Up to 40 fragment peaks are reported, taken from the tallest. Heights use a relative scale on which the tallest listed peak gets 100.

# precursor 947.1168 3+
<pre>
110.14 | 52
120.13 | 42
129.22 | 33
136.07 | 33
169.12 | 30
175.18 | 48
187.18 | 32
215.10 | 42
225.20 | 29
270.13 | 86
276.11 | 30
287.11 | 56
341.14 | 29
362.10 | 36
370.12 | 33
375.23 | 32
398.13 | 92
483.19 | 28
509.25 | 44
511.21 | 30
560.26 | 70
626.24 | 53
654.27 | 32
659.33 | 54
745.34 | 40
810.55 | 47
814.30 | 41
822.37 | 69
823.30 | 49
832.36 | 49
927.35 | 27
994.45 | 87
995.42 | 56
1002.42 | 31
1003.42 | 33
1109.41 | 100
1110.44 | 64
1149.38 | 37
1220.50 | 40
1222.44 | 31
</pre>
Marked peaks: 175.18 [y1]; 276.11 [y2]; 375.23 [y3]; 560.26 [y5]; 659.33 [y6]; 822.37 [y7]; 994.45 [y9]; 1109.41 [y10]; 1222.44 [y11]; 810.55 [y15^2]; 362.10 [b3]; 509.25 [b4]; 832.36 [b7]; 1002.42 [b9]; 1149.38 [b10]; 1220.50 [b11]; 814.30 [b7-H2O]; 927.35 [b8-H2O]; 745.34 [b14^2 or b6]; 110.14 [imm. H]; 120.13 [imm. F]; 136.07 [imm. Y]; 995.42 [y9+i]; 1110.44 [y10+i]
Proposed peptides:
1) (ac)-FDGFVHSIGFAPGDQLDGDYVNAVTR - fairly confident
Error: +1.3 ppm; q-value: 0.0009; Neutral mass: 2838.329 Da; Order not shown by the fragments: F1-G3, V5-S7, I8-G9, P12-Q15, G18-D19, N22-A23

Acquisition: Material from Salmonella phage SPN3US was analysed. Recorded for this sample: material: cells; medium: M9CA medium with glucose. Peptides were generated by digestion with trypsin. Data were collected on Orbitrap Fusion Lumos. Low-resolution MS/MS; allow 0.5 m/z on fragment masses.